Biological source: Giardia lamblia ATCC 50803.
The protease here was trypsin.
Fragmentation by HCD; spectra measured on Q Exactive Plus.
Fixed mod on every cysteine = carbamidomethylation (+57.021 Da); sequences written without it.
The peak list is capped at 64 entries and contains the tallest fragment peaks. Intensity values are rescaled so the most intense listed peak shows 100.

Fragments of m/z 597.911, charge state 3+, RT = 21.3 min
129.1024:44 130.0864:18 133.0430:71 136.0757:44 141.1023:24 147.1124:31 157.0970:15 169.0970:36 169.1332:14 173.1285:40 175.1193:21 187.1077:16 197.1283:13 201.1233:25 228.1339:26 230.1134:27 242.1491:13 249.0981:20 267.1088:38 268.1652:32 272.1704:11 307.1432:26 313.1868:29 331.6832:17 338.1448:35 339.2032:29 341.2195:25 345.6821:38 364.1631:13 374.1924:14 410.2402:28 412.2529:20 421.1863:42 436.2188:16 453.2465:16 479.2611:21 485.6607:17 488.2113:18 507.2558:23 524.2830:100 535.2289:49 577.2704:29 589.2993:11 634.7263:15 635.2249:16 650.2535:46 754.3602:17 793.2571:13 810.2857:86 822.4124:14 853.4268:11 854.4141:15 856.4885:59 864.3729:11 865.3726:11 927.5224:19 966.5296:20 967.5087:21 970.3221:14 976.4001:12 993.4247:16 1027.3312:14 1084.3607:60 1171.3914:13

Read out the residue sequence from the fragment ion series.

Precursor neutral mass is 1790.711 Da (m/z 597.911, charge state 3+).

Stepping through the y ions from the C-terminus, beginning from water plus a proton (19.018):
y1 147.1124: +128.0946 = K
y2 307.1432: +160.0308 = C(+57.02)
y3 364.1631: +57.0199 = G
y4 421.1863: +57.0232 = G
y5 535.2289: +114.0426 = N
y6 650.2535: +115.0246 = D
y7 810.2857: +160.0322 = C(+57.02)
y8 970.3221: +160.0364 = C(+57.02)
y9 1027.3312: +57.0091 = G
y10 1084.3607: +57.0295 = G
y11 1171.3914: +87.0307 = S
Last y -> MH+ (whole peptide): 620.33 = an open gap

b ladder from the N-terminus, baseline proton = 1.007:
b2 169.0970: +168.0897 = a gap that fits A + P (order open)
b3 268.1652: +99.0682 = V
b4 339.2032: +71.0380 = A
b5 410.2402: +71.0370 = A
b6 524.2830: +114.0428 = N
b ion 822.4124: +298.1294 = an open gap

Given the precursor mass, the b ion at 524.2830 and the y ion at 1171.3914 break bonds that are 97.05 apart: P

From these steps alone: <gap 168.0897>VAANPSGGCCDNGGCK.

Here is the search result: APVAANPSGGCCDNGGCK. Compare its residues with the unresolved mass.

- AP: calculated 168.090, observed 168.0897
Total: 1790.713 Da calculated, 1790.711 Da from the precursor.

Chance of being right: 99%
Ions assigned:
y1-H2O 129.1024
y1-NH3 130.0864
Imm-C(cam) 133.0430
a2 141.1023
y1 147.1124
b2 169.0970
int. PV-CO 169.1332
int. PV 197.1283
int. VAA 242.1491
b3 268.1652
y2 307.1432
b4 339.2032
y3 364.1631
b5 410.2402
y4 421.1863
int. PVAAN 453.2465
y8^2+ 485.6607
b6-NH3 507.2558
b6 524.2830
y5 535.2289
y12^2+ 634.7263
y12^2+ isotope 635.2249
y6 650.2535
y7-NH3 793.2571
y7 810.2857
b10 822.4124
y8 970.3221
y9 1027.3312
y10 1084.3607
y11 1171.3914